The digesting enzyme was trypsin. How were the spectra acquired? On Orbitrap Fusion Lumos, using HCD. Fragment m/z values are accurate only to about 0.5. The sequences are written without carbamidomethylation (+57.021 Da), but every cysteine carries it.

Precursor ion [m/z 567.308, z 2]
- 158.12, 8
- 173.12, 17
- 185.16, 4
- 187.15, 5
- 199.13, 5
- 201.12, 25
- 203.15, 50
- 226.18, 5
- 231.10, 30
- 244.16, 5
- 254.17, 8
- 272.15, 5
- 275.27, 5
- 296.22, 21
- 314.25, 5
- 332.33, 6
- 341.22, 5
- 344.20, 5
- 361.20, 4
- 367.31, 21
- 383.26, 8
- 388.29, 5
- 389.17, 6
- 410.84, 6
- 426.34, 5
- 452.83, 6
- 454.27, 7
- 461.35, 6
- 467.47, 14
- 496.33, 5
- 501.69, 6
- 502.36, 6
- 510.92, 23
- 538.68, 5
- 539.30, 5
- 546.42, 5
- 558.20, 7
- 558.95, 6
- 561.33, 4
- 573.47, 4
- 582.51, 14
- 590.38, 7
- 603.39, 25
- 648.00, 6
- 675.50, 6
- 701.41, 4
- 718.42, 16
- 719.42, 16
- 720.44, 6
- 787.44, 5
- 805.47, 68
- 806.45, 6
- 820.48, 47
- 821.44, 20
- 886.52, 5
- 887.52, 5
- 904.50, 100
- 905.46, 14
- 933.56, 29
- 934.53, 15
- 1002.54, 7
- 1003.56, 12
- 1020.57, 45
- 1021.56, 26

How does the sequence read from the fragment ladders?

The precursor at m/z 567.308 with charge 2+ has a neutral mass of 1132.601 Da.

y series, reading in from the C-terminus, initial value water plus a proton (19.018):
y2 275.27: +256.25 = possibly K/Q + K/Q
y3 332.33: +57.06 = G
y4 461.35: +129.02 = E
y5 590.38: +129.03 = E
y6 719.42: +129.04 = E
y7 820.48: +101.06 = T
y8 933.56: +113.08 = L/I
y9 1020.57: +87.01 = S
Spacing between the final y ion and MH+: 113.04 = L/I

These singly charged ions give only part of the sequence: LSLTEEEG<gap 256.25>. I and L are not distinguished.

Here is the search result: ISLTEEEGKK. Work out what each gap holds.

KK weighs 256.190, for the gap of 256.25.
The peptide's calculated mass is 1132.598 Da.

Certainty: near certain, 99%
Peak assignments: y7 at 820.48, y9 at 1020.57, y8 at 933.56, y9 M+1 at 1021.56, b2 at 201.12, y9²⁺ at 510.92, b3-H2O at 296.22, y7 M+1 at 821.44, a2 at 173.12, y6 at 719.42, y8 M+1 at 934.53, y8²⁺ at 467.47, y9-NH3 at 1003.56, y5 at 590.38, y9-H2O at 1002.54, y6 M+1 at 720.44, y7²⁺ at 410.84, y4 at 461.35, y3 at 332.33, y2 at 275.27, y6-H2O at 701.41